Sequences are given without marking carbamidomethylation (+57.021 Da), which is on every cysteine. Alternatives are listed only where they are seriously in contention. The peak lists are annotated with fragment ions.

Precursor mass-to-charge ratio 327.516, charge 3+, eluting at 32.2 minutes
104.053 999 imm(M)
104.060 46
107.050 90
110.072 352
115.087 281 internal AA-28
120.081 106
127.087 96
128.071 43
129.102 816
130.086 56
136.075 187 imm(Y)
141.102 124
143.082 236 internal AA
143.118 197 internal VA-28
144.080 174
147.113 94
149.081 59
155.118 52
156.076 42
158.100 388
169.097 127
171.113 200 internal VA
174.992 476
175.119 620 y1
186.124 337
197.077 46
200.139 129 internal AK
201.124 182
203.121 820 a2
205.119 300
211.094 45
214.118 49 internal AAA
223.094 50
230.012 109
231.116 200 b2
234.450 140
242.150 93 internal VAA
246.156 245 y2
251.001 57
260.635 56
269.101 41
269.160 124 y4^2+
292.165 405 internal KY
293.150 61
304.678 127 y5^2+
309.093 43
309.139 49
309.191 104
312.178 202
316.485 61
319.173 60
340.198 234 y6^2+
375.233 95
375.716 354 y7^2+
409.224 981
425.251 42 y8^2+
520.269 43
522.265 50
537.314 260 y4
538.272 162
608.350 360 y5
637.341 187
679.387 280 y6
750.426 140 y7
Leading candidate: MVAAAKYAR
Match probability: 99%
Next best: none found
Molecular formula: C43H73N13O11S | From protein: ATP synthase F(1) complex subunit gamma, mitochondrial (ATP5F1C, P36542) | Position in protein: 50-58 | Taxon: Homo sapiens

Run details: The origin of the sample is Homo sapiens. The study develops a chemoproteomic method to map and quantify protein S-sulfenylation sites in human cells using an alkynyl probe, click chemistry with light or heavy azido-biotin tags, and streptavidin peptide capture. Mapping runs were done in RKO cells, and light/heavy quantification runs compared EGF-stimulated A431 cells and hydrogen peroxide-treated cells with their controls within mixed runs. Conditions of this sample: material: cells; extract: streptavidin-enriched probe-labelled cysteine peptides; method: light/heavy isotopic azido-biotin labelling, quantification. Digestion enzyme: trypsin. Fragmentation was carried out by HCD.